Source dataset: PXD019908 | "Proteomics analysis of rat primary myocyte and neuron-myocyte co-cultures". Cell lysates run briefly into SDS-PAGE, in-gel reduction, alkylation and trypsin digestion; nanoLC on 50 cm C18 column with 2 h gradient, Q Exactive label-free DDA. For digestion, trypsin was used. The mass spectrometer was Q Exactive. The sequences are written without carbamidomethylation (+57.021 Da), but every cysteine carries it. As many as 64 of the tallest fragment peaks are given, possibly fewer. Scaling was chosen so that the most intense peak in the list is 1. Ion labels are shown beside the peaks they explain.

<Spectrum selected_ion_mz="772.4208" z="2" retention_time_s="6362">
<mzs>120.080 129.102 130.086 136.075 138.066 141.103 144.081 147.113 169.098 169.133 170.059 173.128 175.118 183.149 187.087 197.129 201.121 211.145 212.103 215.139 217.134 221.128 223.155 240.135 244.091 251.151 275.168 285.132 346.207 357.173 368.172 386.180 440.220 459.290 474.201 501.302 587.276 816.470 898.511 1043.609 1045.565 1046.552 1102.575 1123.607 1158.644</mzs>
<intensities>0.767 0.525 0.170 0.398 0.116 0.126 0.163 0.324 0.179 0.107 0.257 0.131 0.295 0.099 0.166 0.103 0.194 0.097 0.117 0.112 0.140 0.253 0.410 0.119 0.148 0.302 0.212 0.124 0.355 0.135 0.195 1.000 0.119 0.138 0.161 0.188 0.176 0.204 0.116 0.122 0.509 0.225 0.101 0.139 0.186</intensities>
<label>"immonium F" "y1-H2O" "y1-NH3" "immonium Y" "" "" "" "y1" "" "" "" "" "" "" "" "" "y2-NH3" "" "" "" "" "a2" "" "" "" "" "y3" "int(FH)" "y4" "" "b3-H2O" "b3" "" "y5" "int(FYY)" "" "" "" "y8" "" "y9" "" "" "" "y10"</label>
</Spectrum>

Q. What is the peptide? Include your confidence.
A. TFHIFYYLIAGAK (fairly confident, 90%)

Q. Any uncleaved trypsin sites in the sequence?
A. No, none.

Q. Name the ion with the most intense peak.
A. Assignment for m/z 386.180: b3, i.e. the first 3 residues (TFH), charge 1+.